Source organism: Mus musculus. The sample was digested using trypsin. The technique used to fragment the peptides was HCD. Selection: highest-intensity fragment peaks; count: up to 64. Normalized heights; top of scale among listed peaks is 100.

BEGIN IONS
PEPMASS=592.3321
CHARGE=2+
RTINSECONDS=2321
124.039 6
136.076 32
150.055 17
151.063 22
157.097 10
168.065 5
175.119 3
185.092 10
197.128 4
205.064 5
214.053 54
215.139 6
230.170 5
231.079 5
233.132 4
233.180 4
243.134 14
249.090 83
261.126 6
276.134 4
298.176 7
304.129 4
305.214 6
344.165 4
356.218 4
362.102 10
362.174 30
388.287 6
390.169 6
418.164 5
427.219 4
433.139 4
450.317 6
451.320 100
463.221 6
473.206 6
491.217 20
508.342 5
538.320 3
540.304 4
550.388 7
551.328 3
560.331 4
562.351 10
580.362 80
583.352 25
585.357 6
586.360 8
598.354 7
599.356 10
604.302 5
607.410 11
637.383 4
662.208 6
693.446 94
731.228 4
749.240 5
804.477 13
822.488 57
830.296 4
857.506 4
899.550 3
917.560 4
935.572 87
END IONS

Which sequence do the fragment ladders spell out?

The uncharged mass of the precursor at m/z 592.3321 (2+) is 1182.650 Da.

y-ion series, C-terminus onward, starting at 19.018 (water plus a proton):
y1 451.320: +432.302 = K(+304.21)
y2 580.362: +129.042 = E
y3 693.446: +113.084 = L/I
y4 822.488: +129.042 = E
y5 935.572: +113.084 = L/I
Subtracting the last y ion from MH+: 248.08 = a gap that may be M(+15.99) + T (this step gives no order)

Reading the b ions from the N-terminus, with a proton (1.007) as the start:
b2 249.090: +248.083 = a gap that may be M(+15.99) + T (this step gives no order)
b3 362.174: +113.084 = L/I
b4 491.217: +129.043 = E
b5 604.302: +113.085 = L/I
Final b -> MH+ less water: 561.34 = a gap that may be E + K(+304.21) (this step gives no order)

Reading, N- to C-terminus: {248.083}LELEK[TMTpro] (unresolved stretches are given as masses). Any L could be I.

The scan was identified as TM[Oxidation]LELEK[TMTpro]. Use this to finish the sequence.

248.083 = TM[Oxidation] (calculated 248.083)
The whole peptide comes to 1182.649 Da, against 1182.650 measured.

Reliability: high, 99%
Interpreted peaks:
185.092 b2-CH4SO
215.139 internal LE-CO
231.079 b2-H2O
233.132 internal M[Oxidation]L-CO
243.134 internal LE
249.090 b2
261.126 internal M[Oxidation]L
298.176 b3-CH4SO
305.214 intact tag
344.165 b3-H2O
356.218 internal LEL
362.174 b3
390.169 internal M[Oxidation]LE
427.219 b4-CH4SO
451.320 y1
463.221 a4
473.206 b4-H2O
491.217 b4
540.304 b5-CH4SO
560.331 p-CH4SO²⁺
562.351 y2-H2O
580.362 y2
604.302 b5
693.446 y3
804.477 y4-H2O
822.488 y4
917.560 y5-H2O
935.572 y5